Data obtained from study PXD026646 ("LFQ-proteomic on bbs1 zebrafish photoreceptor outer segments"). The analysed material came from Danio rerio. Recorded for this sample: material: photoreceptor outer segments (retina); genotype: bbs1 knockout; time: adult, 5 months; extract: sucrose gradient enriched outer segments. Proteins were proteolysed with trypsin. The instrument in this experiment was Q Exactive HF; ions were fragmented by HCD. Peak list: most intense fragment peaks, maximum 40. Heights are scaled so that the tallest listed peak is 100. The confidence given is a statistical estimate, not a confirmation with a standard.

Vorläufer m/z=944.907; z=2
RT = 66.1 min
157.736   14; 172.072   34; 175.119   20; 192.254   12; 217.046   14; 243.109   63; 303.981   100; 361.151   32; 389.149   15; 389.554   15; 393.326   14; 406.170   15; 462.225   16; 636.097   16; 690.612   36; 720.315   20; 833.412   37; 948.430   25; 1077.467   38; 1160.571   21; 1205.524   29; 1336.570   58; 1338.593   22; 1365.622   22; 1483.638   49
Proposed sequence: GNAYFMQEDLEESAER
Conf.: 0.99
Molecular formula: C79H117N21O31S; Matched intensity: 52%; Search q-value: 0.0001; Precursor neutral mass: 1887.799 Da; Stretches of unproven order: G1-N2, D9-L10, S13-E15
Assigned peaks: 172.072 is b2, 175.119 is y1, 243.109 is b3, 389.149 is b4-NH3, 406.170 is b4, 462.225 is y4, 720.315 is y6, 948.430 is y8, 1077.467 is y9, 1205.524 is y10, 1336.570 is y11, 1483.638 is y12